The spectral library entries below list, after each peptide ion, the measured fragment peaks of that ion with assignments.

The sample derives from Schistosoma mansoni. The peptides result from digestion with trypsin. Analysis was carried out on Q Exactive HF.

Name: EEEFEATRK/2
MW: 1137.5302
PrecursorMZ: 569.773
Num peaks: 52
79.851 10
84.045 27 imm(E-H2O)
84.081 35 imm(K-NH3)
88.969 9
102.055 41 a1
102.058 7
110.071 73
112.602 10
120.081 36 imm(F)
129.102 15 y1-H2O
130.086 8 y1-NH3
147.072 9
147.113 8 y1
148.375 6
161.550 6
170.567 7
175.119 8
183.859 6
195.077 7
199.882 6
208.548 6
213.190 6
231.097 18 a2
237.554 6
241.082 32 b2-H2O
259.092 11 b2
266.125 8
306.335 9
317.370 9
352.160 13
370.124 11 b3-H2O
398.269 8
399.630 35
399.662 28
404.262 19 y3
475.299 50 y4
476.246 12
526.486 10
530.309 17
604.340 56 y5
704.769 11
707.622 15
716.365 100
749.811 11
751.410 94 y6
783.958 12
787.404 62
809.988 13
830.786 12
880.452 27 y7
981.111 17
1079.690 14
Confidence in the match: confident, 99%